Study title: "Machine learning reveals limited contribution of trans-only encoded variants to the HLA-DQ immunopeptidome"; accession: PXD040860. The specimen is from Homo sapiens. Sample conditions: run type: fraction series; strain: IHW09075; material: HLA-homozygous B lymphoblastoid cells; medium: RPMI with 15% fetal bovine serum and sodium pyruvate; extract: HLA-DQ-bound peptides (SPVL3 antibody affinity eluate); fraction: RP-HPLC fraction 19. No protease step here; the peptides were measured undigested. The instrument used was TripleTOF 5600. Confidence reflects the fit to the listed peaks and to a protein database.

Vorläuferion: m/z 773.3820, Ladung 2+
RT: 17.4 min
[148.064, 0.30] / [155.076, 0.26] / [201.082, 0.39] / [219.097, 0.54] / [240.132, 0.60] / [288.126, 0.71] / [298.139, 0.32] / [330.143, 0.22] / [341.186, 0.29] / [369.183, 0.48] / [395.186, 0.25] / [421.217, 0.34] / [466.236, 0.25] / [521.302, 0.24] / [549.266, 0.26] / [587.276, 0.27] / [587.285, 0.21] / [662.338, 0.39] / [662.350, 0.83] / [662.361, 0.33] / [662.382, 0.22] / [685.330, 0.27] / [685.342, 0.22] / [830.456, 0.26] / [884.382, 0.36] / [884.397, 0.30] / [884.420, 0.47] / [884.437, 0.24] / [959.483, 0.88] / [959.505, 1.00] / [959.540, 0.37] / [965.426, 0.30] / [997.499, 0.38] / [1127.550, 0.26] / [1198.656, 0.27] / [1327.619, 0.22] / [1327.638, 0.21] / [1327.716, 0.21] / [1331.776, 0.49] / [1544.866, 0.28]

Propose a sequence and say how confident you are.
1. GPPPEALPAEPAAEAE, secure

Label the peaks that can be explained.
- 148.064: y1
- 219.097: y2
- 587.276: y6
- 884.397: y9
- 997.499: y10
- 155.076: b2
- 549.266: b6
- 662.350: b7
- 830.456: b9
- 959.483: b10
- 1127.550: b12
- 1198.656: b13
- 1327.638: b14
- 201.082: y2-H2O
- 240.132: internal-PAA
- 298.139: internal-PEA
- 395.186: internal-PPEA
- 466.236: internal-PAEPA